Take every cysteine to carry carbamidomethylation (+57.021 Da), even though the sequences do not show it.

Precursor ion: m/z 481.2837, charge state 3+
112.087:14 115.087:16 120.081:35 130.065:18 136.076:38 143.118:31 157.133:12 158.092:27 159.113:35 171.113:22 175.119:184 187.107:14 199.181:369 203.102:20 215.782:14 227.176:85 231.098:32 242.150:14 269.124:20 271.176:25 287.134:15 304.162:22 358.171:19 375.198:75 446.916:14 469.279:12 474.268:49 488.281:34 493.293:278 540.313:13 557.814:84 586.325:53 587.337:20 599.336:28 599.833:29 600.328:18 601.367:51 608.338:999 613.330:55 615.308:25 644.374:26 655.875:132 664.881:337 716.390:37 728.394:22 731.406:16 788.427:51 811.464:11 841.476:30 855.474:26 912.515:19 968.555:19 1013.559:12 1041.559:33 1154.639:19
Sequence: LLTEIRDLLAER
Confidence: 99%
Alternative assignments: nothing close
Formula: C63H112N18O20
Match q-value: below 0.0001
Source protein: Large-conductance mechanosensitive channel (mscL, Q0RUG3)
Neutral mass: 1440.829 Da
Residues the ladder does not order: I5-R6
Peak annotations: imm R-NH3 (112.087) | y1-NH3 (158.092) | y1 (175.119) | a2 (199.181) | internal-TE-CO (203.102) | b2 (227.176) | internal-TE (231.098) | y2-NH3 (287.134) | y2 (304.162) | y3-NH3 (358.171) | y3 (375.198) | y4 (488.281) | y8++ (493.293) | y9++ (557.814) | y10-H2O++ (599.336) | y10-H2O++ isotope (599.833) | y5 (601.367) | y10++ (608.338) | y11-H2O++ (655.875) | y11++ (664.881) | y6 (716.390) | b7 (841.476) | y7-NH3 (855.474) | y8-NH3 (968.555)
Likely also present: AGGIVAALGSGLVAER, charge 3, m/z 480.94; its peaks: b6 (469.279) | y4 (474.268) | b7 (540.313) | y6 (644.374) | y7 (731.406) | y8 (788.427)

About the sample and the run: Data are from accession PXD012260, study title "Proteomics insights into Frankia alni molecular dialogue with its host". Sample species: Frankia alni ACN14a. Sample details: strain: ACN14a. The peptides result from digestion with trypsin. Measured on Q Exactive.